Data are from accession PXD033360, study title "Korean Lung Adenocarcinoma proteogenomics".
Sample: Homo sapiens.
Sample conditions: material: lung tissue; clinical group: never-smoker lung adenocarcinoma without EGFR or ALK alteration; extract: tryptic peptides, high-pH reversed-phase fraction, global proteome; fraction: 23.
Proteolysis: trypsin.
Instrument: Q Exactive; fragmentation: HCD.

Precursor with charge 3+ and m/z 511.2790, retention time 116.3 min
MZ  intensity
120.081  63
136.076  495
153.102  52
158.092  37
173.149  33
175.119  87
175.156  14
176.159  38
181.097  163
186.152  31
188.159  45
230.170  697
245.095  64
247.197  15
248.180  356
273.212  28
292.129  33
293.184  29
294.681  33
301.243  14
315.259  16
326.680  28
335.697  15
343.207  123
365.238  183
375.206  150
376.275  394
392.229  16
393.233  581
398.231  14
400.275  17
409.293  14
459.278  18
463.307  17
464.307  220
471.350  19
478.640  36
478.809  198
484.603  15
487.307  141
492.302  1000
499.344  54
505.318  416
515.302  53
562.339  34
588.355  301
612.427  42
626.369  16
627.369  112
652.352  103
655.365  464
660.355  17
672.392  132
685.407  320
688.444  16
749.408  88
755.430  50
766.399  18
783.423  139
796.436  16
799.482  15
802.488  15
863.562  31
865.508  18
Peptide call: [TMT6plex]-YVYQPM[Oxidation]EK[TMT6plex] (confidence 0.99)
Modified residues: a TMT 6/10/11-plex tag on the N-terminus, oxidation on M6 and a TMT 6/10/11-plex tag on K8 | Elemental formula: C65[13C]8H112N12[15N]2O19S | Calculated mass: 1530.8158 Da | Precursor error: -0.4 ppm | Bond coverage: 7 of 7 | Protein match: Coatomer subunit delta (ARCN1, P48444) | Residues: 56-63 | Observed mass: 1530.815 Da | Order taken from the database: none
Explained peaks:
376.28 y1+
505.32 y2+
652.35 y3+
326.68 y3++
749.41 y4+
375.21 y4++
393.23 b1+
492.30 b2+
655.37 b3+
783.42 b4+
487.31 y2-H2O+
588.36 y3-CH4SO+
294.68 y3-CH4SO++
685.41 y4-CH4SO+
343.21 y4-CH4SO++
766.40 b4-NH3+
365.24 a1+
464.31 a2+
627.37 a3+
755.43 a4+
245.10 int PM[Oxidation]
292.13 int YQ
136.08 imm. Y
230.17 intact tag